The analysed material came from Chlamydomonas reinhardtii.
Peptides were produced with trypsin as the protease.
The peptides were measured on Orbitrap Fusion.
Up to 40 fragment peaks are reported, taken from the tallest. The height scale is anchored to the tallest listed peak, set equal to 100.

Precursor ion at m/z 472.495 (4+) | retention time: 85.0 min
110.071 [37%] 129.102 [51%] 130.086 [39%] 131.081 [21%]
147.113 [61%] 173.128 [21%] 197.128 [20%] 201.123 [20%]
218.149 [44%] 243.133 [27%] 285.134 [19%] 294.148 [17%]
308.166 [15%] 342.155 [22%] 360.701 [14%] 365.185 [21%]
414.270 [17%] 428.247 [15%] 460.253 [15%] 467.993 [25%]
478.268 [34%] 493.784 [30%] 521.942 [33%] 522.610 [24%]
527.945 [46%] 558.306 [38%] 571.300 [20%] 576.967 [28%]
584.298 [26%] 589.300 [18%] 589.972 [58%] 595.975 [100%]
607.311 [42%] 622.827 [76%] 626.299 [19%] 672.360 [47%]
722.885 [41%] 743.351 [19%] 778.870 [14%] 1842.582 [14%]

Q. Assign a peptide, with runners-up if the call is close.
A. TGFHTVEEALRDEALAK, 0.99

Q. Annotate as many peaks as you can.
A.
- 110.07: imm H
- 129.10: y1-H2O
- 130.09: y1-NH3
- 131.08: a2
- 147.11: y1
- 201.12: y2-NH3
- 218.15: y2
- 285.13: int FH
- 342.16: int GFH
- 467.99: precursor-H2O 4+
- 493.78: y9 2+
- 527.95: y14 3+
- 558.31: y10 2+
- 576.97: y15 3+
- 595.98: y16 3+
- 622.83: y11 2+
- 672.36: y12 2+
- 722.89: y13 2+
- 743.35: b13 2+
- 778.87: b14 2+

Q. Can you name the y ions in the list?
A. y1, y2, y9, y10, y11, y12, y13, y14, y15 and y16.

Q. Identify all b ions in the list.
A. b13 and b14.

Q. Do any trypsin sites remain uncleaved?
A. The peptide has 1, after R11.